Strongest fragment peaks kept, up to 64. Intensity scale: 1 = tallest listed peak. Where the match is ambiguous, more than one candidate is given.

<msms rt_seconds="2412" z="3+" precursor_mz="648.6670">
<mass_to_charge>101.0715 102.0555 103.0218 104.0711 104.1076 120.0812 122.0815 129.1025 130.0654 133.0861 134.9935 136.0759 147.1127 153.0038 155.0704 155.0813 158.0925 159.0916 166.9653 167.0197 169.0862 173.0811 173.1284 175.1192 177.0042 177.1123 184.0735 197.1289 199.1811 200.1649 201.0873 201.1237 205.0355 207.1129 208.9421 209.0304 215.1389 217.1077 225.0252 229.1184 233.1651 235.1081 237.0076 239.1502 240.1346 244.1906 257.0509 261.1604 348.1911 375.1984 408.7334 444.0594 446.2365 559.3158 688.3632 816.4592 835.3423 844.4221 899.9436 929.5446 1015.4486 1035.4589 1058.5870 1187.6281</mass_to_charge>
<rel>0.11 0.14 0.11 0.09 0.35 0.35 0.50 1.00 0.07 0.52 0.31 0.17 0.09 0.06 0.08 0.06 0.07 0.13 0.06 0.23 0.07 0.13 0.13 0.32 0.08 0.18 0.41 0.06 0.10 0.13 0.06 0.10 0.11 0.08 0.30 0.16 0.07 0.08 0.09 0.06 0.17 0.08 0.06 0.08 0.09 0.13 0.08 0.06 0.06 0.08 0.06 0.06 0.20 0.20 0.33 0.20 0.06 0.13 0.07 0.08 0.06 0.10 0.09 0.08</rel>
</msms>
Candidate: KQAENWEELKELAAER - secure
Precursor error: +2.2 ppm
Intensity explained: 26%
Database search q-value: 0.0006
Identified fragments:
y1 175.1192
y3 375.1984
y4 446.2365
y5 559.3158
y6 688.3632
y7 816.4592
y7++ 408.7334
y8 929.5446
y9 1058.5870
y10 1187.6281
y14++ 844.4221
b8 1015.4486
y1-NH3 158.0925
y15-NH3++ 899.9436
b2-H2O 239.1502
b2-NH3 240.1346
Q immonium 101.0715
E immonium 102.0555
W immonium 159.0916

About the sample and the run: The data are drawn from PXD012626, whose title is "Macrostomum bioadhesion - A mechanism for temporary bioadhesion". The sample was prepared from Macrostomum lignano. The sample: strain: DV1. Digestion of the proteins employed trypsin. Acquisition details: instrument Q Exactive, fragmentation HCD.